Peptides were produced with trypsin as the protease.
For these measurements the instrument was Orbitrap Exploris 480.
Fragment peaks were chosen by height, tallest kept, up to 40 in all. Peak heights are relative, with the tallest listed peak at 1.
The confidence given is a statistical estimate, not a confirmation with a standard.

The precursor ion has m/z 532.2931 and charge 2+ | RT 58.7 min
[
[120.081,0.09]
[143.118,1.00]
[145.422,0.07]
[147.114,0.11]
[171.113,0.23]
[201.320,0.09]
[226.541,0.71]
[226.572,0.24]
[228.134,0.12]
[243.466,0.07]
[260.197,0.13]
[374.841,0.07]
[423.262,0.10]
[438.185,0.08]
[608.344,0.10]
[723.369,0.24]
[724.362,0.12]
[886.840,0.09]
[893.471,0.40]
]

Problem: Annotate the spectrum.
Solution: 143.118 (a2+), 893.471 (y8+), 723.369 (y6+), 171.113 (b2+), 260.197 (y2+), 228.134 (b3+), 147.114 (y1+), 423.262 (y3+), 608.344 (y5+)

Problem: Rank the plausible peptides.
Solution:
  GLGLDNAYLK (99%)

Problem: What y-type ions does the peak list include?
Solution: y1, y2, y3, y5, y6 and y8.